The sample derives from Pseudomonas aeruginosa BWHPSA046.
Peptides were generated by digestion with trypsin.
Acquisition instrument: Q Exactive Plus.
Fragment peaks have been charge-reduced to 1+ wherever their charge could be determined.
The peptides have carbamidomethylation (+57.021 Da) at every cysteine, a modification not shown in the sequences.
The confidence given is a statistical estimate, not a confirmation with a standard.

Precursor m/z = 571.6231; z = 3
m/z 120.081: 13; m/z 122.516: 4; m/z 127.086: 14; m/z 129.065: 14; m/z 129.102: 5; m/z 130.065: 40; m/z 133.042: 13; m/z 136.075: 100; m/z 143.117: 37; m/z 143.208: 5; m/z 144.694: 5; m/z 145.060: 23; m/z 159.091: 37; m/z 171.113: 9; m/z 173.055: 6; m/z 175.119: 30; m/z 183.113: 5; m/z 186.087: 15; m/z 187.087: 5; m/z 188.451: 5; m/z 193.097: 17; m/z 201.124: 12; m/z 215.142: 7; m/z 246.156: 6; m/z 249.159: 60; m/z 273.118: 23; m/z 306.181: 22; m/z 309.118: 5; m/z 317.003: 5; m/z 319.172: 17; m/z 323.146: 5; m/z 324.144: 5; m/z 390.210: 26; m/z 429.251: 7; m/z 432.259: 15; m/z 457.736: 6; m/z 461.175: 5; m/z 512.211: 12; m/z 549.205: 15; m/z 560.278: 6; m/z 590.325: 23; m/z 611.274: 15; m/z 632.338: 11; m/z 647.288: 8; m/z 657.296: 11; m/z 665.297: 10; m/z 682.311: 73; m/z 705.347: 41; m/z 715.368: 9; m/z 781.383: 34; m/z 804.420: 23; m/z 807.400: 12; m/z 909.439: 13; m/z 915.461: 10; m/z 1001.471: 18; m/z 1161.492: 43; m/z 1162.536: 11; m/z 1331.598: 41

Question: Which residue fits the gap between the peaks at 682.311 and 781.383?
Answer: With a residue mass of 99.068, valine (V) matches the gap of 99.072.

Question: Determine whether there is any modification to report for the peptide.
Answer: No modification to report.

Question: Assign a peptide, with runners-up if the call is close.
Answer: {"SSEHAVAVQVDSLAGSR": "99%"}

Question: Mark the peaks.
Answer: 175.119 [y1]; 319.172 [y3]; 390.210 [y4]; 457.736 [y9-H2O++]; 512.211 [b5]; 590.325 [y6]; 611.274 [b6]; 682.311 [b7]; 705.347 [y7]; 781.383 [b8]; 804.420 [y8]; 909.439 [b9]; 915.461 [y9-NH3]

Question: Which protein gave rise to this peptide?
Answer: Chemotaxis protein CheA (chpA, O87001), residues 2269 to 2285; number of other genes with the same peptide: 11.

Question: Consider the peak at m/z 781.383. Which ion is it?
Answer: Peak m/z 781.383 -> b8: the first 8 residues (SSEHAVAV), charge 1+.

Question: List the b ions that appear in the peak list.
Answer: b5, b6, b7, b8 and b9.

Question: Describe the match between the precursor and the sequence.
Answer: Expected m/z 571.6236; deviation -0.8 ppm.